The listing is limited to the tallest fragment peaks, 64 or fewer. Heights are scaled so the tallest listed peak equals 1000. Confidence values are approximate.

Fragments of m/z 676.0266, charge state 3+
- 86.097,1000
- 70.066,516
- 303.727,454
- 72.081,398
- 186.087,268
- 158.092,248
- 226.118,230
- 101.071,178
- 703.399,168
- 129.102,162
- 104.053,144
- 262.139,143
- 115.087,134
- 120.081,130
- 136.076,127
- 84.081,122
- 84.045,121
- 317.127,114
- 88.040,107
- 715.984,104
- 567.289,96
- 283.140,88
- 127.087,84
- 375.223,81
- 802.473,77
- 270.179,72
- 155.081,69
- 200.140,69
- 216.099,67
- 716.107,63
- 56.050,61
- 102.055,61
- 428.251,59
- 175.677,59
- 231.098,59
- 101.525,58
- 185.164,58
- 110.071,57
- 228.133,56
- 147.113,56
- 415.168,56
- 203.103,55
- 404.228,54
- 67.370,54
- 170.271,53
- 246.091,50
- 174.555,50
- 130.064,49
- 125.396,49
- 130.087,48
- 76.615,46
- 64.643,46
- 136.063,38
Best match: NAMNIDGLGPQIVSQLLDK [0.90]
Theoretical neutral mass: 2025.0565 Da; Intensity explained: 69%; Backbone bonds with an ion: 7 of 18; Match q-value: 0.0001; Taxon: Fructobacillus tropaeoli; Order not fixed by the main ion series: N1-A2, N4-I12, S14-L16
Marked peaks: immonium L/I (86.097); immonium P (70.066); immonium V (72.081); b2 (186.087); a2 (158.092); internal-PQ (226.118); immonium Q (101.071); y6 (703.399); y1-H2O (129.102); immonium M (104.053); y2 (262.139); immonium K-NH3 (84.081); immonium Q-NH3 (84.045); b3 (317.127); immonium D (88.040); internal-GPQ (283.140); internal-GP-CO (127.087); y3 (375.223); y7 (802.473); internal-GP (155.081); internal-NI-CO (200.140); internal-SQ (216.099); internal-QIVS (428.251); internal-NI (228.133); y1 (147.113); internal-MN (246.091); y1-NH3 (130.087)

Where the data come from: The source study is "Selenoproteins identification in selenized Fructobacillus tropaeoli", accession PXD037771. Species sampled: Fructobacillus tropaeoli. The sample: strain: CRL 2034; material: cell-free extract; medium: MRSf; time: 24 h growth; extract: size-exclusion chromatography selenium peak fraction, trypsin digest. The digest was prepared with trypsin. Fragmentation: HCD; instrument: Q Exactive HF.